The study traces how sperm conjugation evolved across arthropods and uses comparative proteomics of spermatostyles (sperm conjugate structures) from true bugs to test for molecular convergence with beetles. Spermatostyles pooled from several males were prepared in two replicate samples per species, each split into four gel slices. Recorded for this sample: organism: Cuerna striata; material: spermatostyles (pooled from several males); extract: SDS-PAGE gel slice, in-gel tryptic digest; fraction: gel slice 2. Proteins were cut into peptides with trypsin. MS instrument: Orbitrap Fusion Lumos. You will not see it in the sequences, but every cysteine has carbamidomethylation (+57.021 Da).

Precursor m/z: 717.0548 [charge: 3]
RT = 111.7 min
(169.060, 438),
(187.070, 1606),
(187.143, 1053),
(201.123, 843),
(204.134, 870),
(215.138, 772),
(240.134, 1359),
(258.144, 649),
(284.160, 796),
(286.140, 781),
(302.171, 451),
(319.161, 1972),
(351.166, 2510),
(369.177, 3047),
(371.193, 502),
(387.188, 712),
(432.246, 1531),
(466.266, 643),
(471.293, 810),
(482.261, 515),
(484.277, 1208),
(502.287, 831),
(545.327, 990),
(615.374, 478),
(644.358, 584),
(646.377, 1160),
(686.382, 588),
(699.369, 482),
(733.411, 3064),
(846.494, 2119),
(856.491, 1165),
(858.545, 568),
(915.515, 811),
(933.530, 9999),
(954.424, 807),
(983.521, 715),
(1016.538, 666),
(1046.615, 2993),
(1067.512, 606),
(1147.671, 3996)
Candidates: {"EGWLAEHMLILGITNPAGVK": 0.90}
Chemical formula: C98H157N25O27S | Calculated mass: 2148.1401 Da | Mass error: +1.1 ppm | Explained intensity: 11% | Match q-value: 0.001 | Observed mass: 2148.143 Da | Residues the ladder does not order: E1-G2, W3-M8, G12-I13, T14-N15, P16-K20
Peak identities: 169.060 -> b2-H2O; 187.070 -> b2; 471.293 -> y5; 686.382 -> y7; 856.491 -> y9; 954.424 -> b8; 1067.512 -> b9
Probable co-eluting peptide: EGVTISLSTLIDGK (2+), giving 204.134 -> y2; 286.140 -> b3; 319.161 -> y3; 387.188 -> b4; 432.246 -> y4; 545.327 -> y5; 646.377 -> y6; 733.411 -> y7; 846.494 -> y8; 933.530 -> y9; 1046.615 -> y10